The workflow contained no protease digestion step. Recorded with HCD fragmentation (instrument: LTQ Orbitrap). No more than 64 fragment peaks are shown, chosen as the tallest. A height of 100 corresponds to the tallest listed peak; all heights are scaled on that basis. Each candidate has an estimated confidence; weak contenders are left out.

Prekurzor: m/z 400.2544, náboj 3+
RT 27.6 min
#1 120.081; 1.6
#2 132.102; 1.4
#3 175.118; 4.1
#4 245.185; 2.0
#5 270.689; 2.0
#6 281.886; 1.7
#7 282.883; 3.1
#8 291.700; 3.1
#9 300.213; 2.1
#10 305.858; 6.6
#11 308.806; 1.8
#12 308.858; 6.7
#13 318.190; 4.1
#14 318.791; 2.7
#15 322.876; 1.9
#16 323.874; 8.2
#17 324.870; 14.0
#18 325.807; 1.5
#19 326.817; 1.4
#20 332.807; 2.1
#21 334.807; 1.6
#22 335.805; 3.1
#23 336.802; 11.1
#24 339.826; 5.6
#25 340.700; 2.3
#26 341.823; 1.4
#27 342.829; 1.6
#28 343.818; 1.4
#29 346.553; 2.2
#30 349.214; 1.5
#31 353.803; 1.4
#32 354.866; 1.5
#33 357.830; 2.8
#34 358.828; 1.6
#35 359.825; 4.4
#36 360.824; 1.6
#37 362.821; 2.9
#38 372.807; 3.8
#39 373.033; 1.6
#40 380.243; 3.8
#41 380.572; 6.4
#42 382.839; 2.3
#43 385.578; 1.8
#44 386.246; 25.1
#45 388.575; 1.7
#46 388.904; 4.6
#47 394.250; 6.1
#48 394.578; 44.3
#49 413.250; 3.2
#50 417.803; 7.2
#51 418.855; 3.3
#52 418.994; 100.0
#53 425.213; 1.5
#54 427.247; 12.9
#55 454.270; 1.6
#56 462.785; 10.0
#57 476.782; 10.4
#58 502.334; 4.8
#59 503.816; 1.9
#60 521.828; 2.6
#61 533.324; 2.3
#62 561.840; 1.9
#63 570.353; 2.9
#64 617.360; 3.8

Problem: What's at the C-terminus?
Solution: R = arginine.

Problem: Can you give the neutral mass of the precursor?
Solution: Neutral mass = 3 × (m/z − 1.00728) = 1197.741 Da.

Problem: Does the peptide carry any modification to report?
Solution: The answer is no.

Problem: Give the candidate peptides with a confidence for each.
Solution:
1. RRLRDLLTR	very strong

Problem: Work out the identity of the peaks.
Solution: 175.118 (y1), 291.700 (b4^2), 340.700 (b5-NH3^2), 349.214 (b5^2), 394.250 (precursor-H2O^3), 394.578 (precursor-NH3^3), 502.334 (y4), 503.816 (b8-H2O^2), 521.828 (y8^2), 617.360 (y5)

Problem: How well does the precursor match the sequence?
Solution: Error -0.4 ppm vs. calculated m/z 400.2546.